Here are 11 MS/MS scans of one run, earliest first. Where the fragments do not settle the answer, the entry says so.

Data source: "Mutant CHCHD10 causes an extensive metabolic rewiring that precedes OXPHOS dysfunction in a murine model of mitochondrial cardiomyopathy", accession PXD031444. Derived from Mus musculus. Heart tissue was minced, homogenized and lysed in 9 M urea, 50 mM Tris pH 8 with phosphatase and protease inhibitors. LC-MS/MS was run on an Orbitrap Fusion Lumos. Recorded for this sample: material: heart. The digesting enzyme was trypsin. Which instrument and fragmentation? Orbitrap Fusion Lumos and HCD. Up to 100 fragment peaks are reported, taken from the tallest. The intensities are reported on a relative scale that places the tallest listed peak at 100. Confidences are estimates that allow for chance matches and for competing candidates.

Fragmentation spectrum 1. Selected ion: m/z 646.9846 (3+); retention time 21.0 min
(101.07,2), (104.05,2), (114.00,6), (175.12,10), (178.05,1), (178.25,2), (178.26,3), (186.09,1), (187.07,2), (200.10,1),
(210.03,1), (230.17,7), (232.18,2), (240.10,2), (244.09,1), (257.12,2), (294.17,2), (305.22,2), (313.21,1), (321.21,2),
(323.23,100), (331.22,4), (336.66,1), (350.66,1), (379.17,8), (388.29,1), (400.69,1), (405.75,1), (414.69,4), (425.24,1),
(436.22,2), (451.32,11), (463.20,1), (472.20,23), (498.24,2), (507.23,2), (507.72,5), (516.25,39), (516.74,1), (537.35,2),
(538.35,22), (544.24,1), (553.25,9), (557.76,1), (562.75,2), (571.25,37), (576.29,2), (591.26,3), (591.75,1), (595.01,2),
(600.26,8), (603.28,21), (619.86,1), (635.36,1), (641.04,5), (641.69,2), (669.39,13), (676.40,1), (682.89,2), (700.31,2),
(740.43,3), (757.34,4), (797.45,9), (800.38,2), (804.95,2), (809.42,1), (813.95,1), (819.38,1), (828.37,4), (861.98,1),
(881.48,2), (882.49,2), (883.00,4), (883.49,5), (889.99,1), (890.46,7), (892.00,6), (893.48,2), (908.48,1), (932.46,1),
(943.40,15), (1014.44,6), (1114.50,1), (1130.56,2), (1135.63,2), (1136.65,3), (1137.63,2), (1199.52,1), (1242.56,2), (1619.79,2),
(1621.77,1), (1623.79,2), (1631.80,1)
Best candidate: RHSGDFGADAQGAMSK(+304.21) - 99%
Matched intensity: 34%
Annotation:
y1	451.32
y2	538.35
y3	669.39
y4	740.43
y5	797.45
b2	294.17
b5	553.25
b6	700.31
b6++	350.66
b7	757.34
b7++	379.17
b8	828.37
b8++	414.69
b9	943.40
b9++	472.20
b10	1014.44
b10++	507.72
b12	1199.52
b12++	600.26
y6-NH3	908.48
b9-H2O++	463.20
b11-H2O++	562.75
b12-H2O++	591.26
b12-NH3++	591.75
a8	800.38
GAD internal	244.09
AQG internal	257.12
imm Q	101.07
imm M	104.05
cleaved tag	305.22

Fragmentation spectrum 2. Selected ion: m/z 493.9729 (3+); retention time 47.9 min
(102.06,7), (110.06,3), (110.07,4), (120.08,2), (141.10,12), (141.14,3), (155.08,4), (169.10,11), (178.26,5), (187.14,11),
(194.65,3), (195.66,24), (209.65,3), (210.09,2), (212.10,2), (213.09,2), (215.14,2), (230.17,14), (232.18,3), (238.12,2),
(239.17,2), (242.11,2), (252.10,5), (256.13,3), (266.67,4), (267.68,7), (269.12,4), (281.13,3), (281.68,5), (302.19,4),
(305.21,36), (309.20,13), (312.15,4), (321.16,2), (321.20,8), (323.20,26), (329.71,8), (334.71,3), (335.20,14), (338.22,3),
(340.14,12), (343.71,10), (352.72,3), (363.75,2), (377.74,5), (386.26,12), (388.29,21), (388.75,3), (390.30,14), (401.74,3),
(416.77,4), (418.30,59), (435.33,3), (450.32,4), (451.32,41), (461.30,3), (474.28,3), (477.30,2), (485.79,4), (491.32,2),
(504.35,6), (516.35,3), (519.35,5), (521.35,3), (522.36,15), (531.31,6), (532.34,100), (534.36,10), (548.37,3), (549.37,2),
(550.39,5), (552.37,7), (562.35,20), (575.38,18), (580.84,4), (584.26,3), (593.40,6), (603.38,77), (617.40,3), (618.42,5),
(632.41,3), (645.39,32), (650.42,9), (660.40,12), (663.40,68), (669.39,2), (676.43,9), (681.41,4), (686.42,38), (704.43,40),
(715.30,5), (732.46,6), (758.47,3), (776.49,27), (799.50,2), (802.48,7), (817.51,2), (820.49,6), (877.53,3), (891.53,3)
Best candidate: (+304.21)-INATLET(-18.01)K(+304.21) - 75%; (+304.21)-INATLE(-18.01)TK(+304.21) - 15%
Annotation for the first candidate:
y1	451.32
y2	534.36
y2++	267.68
y3	663.40
y4	776.49
y4++	388.75
y5	877.53
b1	418.30
b2	532.34
b3	603.38
b4	704.43
b5	817.51
y2-H2O	516.35
y3-H2O	645.39
y3-H2O++	323.20
y4-H2O	758.47
b4-H2O	686.42
b5-H2O	799.50
a1	390.30
a2	504.35
a3	575.38
a4	676.43
TL-CO internal	187.14
ET(-18.01) internal	213.09
TL internal	215.14
imm E	102.06
cleaved tag	305.21

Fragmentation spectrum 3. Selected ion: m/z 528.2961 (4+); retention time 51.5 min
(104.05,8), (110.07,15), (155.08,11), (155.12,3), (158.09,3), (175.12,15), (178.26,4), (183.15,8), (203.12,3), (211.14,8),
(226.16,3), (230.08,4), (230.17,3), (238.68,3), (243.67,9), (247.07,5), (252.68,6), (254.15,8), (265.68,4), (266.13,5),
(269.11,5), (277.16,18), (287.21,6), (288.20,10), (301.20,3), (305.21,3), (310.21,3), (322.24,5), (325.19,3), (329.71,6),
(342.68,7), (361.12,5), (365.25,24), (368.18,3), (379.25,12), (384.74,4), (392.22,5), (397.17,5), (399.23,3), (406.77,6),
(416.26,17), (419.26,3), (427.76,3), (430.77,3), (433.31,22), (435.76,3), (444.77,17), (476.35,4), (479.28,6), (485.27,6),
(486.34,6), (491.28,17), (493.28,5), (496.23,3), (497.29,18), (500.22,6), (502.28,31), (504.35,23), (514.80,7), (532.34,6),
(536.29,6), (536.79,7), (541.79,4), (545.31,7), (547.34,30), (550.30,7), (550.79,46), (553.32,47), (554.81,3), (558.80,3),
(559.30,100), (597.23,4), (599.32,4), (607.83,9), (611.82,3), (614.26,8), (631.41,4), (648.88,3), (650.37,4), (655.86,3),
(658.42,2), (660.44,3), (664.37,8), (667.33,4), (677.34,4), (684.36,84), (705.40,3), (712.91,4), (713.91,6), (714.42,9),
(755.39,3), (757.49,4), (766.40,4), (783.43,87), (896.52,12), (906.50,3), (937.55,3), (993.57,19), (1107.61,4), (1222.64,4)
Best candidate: (+304.21)-KAPGVMDNPLVMHQLR - 98%
Matched intensity: 81%
Annotation:
y1	175.12
y2	288.20
y3	416.26
y4	553.32
y4++	277.16
y5	684.36
y5++	342.68
y6	783.43
y6++	392.22
y7	896.52
y8	993.57
y8++	497.29
y9	1107.61
y10	1222.64
y10++	611.82
y11++	677.34
y13++	755.39
b1	433.31
b2	504.35
b2++	252.68
b3++	301.20
b4	658.42
b4++	329.71
b5	757.49
b5++	379.25
b6++	444.77
b7++	502.28
b8++	559.30
b9++	607.83
b10++	664.37
b11++	713.91
y1-NH3	158.09
y3-NH3	399.23
y4-NH3	536.29
y5-NH3	667.33
y6-NH3	766.40
b2-H2O	486.34
b2-H2O++	243.67
b6-H2O++	435.76
b7-H2O++	493.28
b8-H2O++	550.30
b8-NH3++	550.79
b9-NH3++	599.32
b10-NH3++	655.86
b11-NH3++	705.40
a2	476.35
PG internal	155.08
PL-CO internal	183.15
PL internal	211.14
DN internal	230.08
MD internal	247.07
PGV internal	254.15
HQ internal	266.13
MH internal	269.11
PLV internal	310.21
NPL internal	325.19
MDN internal	361.12
VMH internal	368.18
MHQ internal	397.17
VMHQ internal	496.23
PGVMD internal	500.22
PGVMDN internal	614.26
imm M	104.05
imm H	110.07
cleaved tag	305.21
b11++ isotope	714.42

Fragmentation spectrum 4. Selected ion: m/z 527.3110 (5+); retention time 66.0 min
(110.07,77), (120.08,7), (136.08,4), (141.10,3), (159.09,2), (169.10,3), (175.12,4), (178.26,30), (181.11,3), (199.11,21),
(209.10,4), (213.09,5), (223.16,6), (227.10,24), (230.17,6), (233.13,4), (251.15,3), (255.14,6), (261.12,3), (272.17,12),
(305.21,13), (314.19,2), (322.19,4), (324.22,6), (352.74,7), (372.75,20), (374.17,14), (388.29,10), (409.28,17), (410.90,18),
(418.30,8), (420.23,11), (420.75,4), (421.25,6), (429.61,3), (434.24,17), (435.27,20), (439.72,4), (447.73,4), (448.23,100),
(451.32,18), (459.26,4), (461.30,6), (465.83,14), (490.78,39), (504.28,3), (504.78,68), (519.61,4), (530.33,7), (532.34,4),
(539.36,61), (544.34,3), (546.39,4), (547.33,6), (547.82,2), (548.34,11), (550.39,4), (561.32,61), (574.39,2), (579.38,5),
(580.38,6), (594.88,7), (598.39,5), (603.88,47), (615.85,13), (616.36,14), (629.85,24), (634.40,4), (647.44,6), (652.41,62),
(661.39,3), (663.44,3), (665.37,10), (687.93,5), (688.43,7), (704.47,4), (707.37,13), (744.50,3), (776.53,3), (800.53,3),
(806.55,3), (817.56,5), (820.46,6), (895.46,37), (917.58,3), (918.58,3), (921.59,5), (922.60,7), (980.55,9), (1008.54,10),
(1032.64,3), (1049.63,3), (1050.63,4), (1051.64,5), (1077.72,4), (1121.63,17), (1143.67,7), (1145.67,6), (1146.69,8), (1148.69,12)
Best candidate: (+304.21)-LNED(-18.01)HLLHAPEFIIK(+304.21)PR - 85%; (+304.21)-LNE(-18.01)DHLLHAPEFIIK(+304.21)PR - 5%
Matched intensity: 68%
Annotation for the first candidate:
y1	175.12
y2	272.17
y3	704.47
y3++	352.74
y4	817.56
y4++	409.28
y5++	465.83
y6	1077.72
y6++	539.36
y7++	603.88
y8++	652.41
y8+++	435.27
y9++	687.93
b1	418.30
b2	532.34
b3	661.39
b5	895.46
b5++	448.23
b6	1008.54
b6++	504.78
b7	1121.63
b7++	561.32
b8++	629.85
b8+++	420.23
b9++	665.37
y2-NH3	255.14
y4-NH3	800.53
y7-H2O++	594.88
b5-NH3++	439.72
a6	980.55
AP-CO internal	141.10
AP internal	169.10
HA-CO internal	181.11
PE-CO internal	199.11
HA internal	209.10
HL-CO internal	223.16
PE internal	227.10
HL internal	251.15
LHA internal	322.19
PEF internal	374.17
IK(+304.21) internal	546.39
PEFIIK(+304.21) internal	1032.64
imm H	110.07
imm F	120.08
cleaved tag	305.21
y9++ isotope	688.43

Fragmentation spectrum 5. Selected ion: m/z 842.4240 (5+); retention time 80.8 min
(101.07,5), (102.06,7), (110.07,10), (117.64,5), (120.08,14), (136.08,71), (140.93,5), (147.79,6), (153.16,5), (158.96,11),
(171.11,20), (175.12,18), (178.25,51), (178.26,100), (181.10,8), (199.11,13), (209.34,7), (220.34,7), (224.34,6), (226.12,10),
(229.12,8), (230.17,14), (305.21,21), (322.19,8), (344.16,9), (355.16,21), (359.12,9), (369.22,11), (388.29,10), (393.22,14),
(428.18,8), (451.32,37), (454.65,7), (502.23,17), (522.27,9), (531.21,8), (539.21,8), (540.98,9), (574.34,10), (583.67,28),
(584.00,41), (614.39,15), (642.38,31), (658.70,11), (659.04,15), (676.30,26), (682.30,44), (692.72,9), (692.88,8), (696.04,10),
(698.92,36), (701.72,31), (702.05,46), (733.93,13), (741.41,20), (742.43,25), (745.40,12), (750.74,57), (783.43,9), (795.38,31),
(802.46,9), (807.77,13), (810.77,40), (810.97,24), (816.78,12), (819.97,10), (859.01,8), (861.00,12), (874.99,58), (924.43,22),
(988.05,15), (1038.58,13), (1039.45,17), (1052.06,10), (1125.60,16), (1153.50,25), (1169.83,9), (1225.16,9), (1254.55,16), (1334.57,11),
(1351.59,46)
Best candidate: (+304.21)-K(+304.21)LC(+57.02)MAALSHQPQEFP(+15.99)TYVEPTNDEIC(+57.02)EAFR with an M+2 precursor - 95%
Matched intensity: 65%
Annotation:
y1	175.12
y2	322.19
y3	393.22
y4	522.27
y5	682.30
y6	795.38
y7	924.43
y8	1039.45
y9	1153.50
y10	1254.55
y11	1351.59
y11++	676.30
b6++	642.38
b7++	698.92
b8++	742.43
b9++	810.97
b9+++	540.98
b10++	874.99
b10+++	583.67
b12+++	658.70
b13++	1052.06
b13+++	701.72
b14++	1125.60
b14+++	750.74
y11-NH3	1334.57
b8-NH3++	733.93
b9-NH3++	802.46
PT-CO internal	171.11
PT-H2O internal	181.10
PT internal	199.11
QP internal	226.12
VE internal	229.12
PQE internal	355.16
NDE internal	359.12
PTND internal	428.18
PQEF internal	502.23
imm Q	101.07
imm E	102.06
imm H	110.07
imm F	120.08
imm Y	136.08
cleaved tag	305.21
b10+++ isotope	584.00
b12+++ isotope	659.04
b13+++ isotope	702.05

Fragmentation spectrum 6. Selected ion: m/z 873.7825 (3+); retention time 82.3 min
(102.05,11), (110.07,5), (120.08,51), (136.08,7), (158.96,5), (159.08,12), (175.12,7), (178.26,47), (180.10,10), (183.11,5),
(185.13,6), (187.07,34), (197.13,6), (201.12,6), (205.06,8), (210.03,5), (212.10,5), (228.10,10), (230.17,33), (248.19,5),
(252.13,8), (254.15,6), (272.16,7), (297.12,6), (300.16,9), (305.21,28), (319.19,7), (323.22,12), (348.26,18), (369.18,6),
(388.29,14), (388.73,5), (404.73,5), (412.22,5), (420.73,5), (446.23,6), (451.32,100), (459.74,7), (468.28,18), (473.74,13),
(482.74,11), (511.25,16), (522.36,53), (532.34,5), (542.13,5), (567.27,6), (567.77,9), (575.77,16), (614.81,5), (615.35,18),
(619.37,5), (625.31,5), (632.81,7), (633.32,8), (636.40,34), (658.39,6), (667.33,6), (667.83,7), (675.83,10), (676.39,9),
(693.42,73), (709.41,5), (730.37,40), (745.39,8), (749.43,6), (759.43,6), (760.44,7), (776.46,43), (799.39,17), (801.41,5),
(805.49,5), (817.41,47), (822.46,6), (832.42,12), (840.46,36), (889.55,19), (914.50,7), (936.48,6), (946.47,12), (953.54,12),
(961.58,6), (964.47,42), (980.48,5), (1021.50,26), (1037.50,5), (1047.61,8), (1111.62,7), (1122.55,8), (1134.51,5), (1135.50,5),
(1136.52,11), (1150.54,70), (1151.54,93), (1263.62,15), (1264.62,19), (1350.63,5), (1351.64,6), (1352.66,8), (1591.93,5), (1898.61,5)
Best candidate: no reliable match

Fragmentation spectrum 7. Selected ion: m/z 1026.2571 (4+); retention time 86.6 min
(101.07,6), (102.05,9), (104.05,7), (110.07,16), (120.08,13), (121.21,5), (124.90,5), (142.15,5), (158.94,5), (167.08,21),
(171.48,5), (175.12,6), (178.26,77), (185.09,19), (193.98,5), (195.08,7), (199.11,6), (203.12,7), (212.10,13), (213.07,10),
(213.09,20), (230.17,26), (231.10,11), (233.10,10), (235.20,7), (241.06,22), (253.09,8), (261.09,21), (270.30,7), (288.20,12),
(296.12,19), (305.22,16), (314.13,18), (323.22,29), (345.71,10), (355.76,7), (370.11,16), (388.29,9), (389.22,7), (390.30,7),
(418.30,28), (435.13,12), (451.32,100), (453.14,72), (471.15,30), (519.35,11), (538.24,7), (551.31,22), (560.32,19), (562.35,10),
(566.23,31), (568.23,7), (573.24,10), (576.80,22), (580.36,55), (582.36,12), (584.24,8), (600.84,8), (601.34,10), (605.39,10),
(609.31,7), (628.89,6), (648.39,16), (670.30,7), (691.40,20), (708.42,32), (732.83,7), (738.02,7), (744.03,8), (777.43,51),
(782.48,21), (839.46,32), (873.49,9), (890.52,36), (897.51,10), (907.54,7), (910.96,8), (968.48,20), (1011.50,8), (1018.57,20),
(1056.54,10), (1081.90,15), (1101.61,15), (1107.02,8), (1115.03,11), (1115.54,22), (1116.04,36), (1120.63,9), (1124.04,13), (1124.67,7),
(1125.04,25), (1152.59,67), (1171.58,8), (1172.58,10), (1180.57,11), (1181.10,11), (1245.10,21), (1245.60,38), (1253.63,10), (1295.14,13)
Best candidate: (+304.21)-LTEELQTVEN(+0.98)GYHDNPTLEVMETPSEMQEK(+304.21) with an M+1 precursor - 75%; (+304.21)-LTEELQTVENGYHDN(+0.98)PTLEVMETPSEMQEK(+304.21) with an M+1 precursor - 10%
Annotation for the first candidate:
y1	451.32
y2	580.36
y3	708.42
y4	839.46
y7	1152.59
y7++	576.80
y8	1253.63
b1	418.30
b2	519.35
b3	648.39
b4	777.43
b5	890.52
b6	1018.57
b17++	1124.04
b18++	1180.57
b19++	1245.10
y2-H2O	562.35
y3-NH3	691.40
y3-H2O++	345.71
b7-H2O	1101.61
b17-H2O++	1115.03
b17-NH3++	1115.54
b18-H2O++	1171.58
a1	390.30
PSE-H2O internal	296.12
PSE internal	314.13
PSEMQ internal	573.24
imm Q	101.07
imm E	102.05
imm M	104.05
imm H	110.07
cleaved tag	305.22
b17-NH3++ isotope	1116.04
b19++ isotope	1245.60

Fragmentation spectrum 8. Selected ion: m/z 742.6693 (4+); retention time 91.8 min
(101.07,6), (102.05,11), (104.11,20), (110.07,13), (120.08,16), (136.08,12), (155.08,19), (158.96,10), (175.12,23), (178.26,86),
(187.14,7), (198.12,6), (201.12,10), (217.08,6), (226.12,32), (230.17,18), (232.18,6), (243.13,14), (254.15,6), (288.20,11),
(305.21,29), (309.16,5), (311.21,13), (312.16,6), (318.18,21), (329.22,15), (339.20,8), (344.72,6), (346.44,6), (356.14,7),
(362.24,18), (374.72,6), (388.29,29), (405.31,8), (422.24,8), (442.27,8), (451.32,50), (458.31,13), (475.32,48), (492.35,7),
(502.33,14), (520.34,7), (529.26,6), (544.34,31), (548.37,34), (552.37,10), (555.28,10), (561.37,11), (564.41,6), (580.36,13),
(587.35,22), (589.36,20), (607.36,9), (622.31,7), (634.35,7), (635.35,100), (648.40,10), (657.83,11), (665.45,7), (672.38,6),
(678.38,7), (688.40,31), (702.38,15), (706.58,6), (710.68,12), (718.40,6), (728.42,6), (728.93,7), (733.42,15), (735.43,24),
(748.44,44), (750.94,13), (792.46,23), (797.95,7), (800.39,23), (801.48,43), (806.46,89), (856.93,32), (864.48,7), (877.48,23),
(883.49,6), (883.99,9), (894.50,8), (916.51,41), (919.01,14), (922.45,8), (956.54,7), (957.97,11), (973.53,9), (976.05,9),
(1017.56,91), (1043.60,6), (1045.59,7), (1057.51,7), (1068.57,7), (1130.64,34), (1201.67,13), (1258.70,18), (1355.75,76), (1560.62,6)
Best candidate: (+304.21)-GLC(+57.02)LESSK(+304.21)QPGAITDLTEAVLR with an M+1 precursor - 99%
Matched intensity: 56%
Annotation:
y1	175.12
y2	288.20
y4	458.31
y5	587.35
y6	688.40
y7	801.48
y8	916.51
y9	1017.56
y10	1130.64
y11	1201.67
y12	1258.70
y13	1355.75
y13++	678.38
y17++	1045.59
b1	362.24
b2	475.32
b3	635.35
b4	748.44
b5	877.48
b9++	806.46
b11++	883.49
b12++	919.01
b8-H2O++	733.42
b9-NH3++	797.95
PG internal	155.08
QP-CO internal	198.12
ES internal	217.08
QP internal	226.12
LE internal	243.13
PGAI internal	339.20
SK(+304.21)-CO internal	492.35
SK(+304.21)-H2O internal	502.33
SK(+304.21) internal	520.34
PGAITD internal	555.28
K(+304.21)Q internal	561.37
SK(+304.21)Q internal	648.40
SSK(+304.21)Q internal	735.43
imm Q	101.07
imm E	102.05
cleaved tag	305.21
b11++ isotope	883.99

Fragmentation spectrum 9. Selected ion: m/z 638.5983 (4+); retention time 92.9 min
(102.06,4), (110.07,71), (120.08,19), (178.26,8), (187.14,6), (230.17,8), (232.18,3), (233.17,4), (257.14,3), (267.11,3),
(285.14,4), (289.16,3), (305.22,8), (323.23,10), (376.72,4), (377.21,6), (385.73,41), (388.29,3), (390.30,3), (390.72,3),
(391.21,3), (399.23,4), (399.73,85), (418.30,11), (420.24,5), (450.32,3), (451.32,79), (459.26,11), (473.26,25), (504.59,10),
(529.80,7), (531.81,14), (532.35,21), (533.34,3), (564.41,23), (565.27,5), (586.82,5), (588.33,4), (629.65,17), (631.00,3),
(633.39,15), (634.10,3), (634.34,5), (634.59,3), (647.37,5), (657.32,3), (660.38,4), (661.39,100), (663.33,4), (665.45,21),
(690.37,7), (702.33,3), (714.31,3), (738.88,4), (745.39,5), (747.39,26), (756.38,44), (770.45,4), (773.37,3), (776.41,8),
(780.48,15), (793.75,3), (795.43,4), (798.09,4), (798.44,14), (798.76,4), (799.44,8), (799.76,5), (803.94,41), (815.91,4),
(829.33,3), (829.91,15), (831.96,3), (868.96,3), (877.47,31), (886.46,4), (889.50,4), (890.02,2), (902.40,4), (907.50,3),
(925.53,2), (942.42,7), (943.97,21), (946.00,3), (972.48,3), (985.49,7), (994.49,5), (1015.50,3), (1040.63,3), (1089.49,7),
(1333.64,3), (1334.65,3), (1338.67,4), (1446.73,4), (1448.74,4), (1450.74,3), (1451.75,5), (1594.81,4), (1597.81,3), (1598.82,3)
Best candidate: (+304.21)-LNEHFLNTTDFLDTIK(+304.21), carrying a sodium ion in place of a proton (+21.982 Da) at an undetermined site - 90%
Annotation:
y1	451.32
y2	564.41
y3	665.45
y4	780.48
y6	1040.63
y9++	690.37
y10++	747.39
y11++	803.94
y12++	877.47
y13++	946.00
y13+++	631.00
b1	418.30
b2	532.35
b3	661.39
b4	798.44
b4++	399.73
b5++	473.26
b6++	529.80
b7++	586.82
b10++	756.38
b11++	829.91
b12++	886.46
b13++	943.97
b14++	994.49
y10-NH3++	738.88
y12-NH3++	868.96
b4-H2O++	390.72
b4-NH3++	391.21
b14-H2O++	985.49
a1	390.30
a3	633.39
a4	770.45
prec-H2O++++	634.10
prec-NH3++++	634.34
HF-CO internal	257.14
EH internal	267.11
HF internal	285.14
imm E	102.06
imm H	110.07
imm F	120.08
cleaved tag	305.22
prec-NH3++++ isotope	634.59

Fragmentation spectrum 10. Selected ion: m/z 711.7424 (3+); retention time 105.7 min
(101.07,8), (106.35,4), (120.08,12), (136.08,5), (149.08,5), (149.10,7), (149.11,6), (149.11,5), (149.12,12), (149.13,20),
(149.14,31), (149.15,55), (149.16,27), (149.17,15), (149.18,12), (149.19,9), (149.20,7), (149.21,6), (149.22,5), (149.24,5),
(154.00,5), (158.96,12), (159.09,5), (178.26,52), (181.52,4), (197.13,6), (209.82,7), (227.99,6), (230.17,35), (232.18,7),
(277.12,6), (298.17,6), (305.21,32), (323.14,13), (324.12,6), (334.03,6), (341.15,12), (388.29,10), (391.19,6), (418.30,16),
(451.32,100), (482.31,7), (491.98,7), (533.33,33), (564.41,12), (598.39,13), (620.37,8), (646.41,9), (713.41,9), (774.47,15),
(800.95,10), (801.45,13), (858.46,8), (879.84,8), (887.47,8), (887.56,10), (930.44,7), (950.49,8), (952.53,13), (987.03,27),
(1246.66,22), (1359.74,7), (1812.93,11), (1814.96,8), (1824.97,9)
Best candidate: (+304.21)-LDIQLPVISDDFK(+304.21) with a sodium ion in place of a proton (+21.982 Da) (unlocalised) - 90%
Annotation:
y1	451.32
y2	598.39
y3	713.41
y8	1246.66
y9	1359.74
y11++	800.95
y12++	858.46
b1	418.30
b2	533.33
b3	646.41
b4	774.47
b5	887.56
imm Q	101.07
imm F	120.08
cleaved tag	305.21
y11++ isotope	801.45

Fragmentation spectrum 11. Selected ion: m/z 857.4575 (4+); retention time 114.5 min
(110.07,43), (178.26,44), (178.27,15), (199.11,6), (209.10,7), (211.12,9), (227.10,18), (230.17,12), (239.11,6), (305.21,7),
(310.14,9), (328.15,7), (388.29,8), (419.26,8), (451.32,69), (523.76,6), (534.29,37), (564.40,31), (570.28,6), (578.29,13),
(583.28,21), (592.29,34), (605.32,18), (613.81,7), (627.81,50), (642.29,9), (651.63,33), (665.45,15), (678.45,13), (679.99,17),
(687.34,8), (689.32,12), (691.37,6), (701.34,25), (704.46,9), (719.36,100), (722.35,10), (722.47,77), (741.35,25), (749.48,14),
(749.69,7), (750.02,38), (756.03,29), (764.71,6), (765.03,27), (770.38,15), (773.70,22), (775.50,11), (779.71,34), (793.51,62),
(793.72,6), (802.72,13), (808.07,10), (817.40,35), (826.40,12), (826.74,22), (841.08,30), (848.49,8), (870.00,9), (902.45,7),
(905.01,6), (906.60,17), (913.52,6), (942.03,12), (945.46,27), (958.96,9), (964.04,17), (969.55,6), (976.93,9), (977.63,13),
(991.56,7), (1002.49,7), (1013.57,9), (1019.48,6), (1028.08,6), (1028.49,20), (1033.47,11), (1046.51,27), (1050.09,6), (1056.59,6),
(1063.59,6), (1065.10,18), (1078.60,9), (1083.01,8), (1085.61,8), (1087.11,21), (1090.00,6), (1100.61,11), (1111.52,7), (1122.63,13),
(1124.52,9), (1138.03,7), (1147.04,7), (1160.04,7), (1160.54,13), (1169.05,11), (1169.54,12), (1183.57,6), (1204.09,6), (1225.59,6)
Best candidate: (+304.21)-NDANPETHAFVTSPEIVTALAIAGTLK(+304.21) with a calcium ion in place of two protons (+37.947 Da); the site is not settled - 90%
Annotation:
y1	451.32
y2	564.40
y3	665.45
y4	722.47
y5	793.51
y6	906.60
y7	977.63
y14++	870.00
y15++	913.52
y16++	964.04
y17++	1013.57
y18++	1087.11
y19++	1122.63
b1	419.26
b2	534.29
b3	605.32
b4	719.36
b6	945.46
b7	1046.51
b8	1183.57
b8++	592.29
b9++	627.81
b10++	701.34
b15++	976.93
b16++	1033.47
b17++	1083.01
b19++	1169.05
b20++	1225.59
y4-H2O	704.46
y5-H2O	775.50
y15-NH3++	905.01
y18-NH3++	1078.60
b7-H2O	1028.49
b8-H2O++	583.28
b18-H2O++	1124.52
b19-H2O++	1160.04
b19-NH3++	1160.54
a4	691.37
PE-CO internal	199.11
HA internal	209.10
TH-CO internal	211.12
PE internal	227.10
TH internal	239.11
PET-H2O internal	310.14
PET internal	328.15
imm H	110.07
cleaved tag	305.21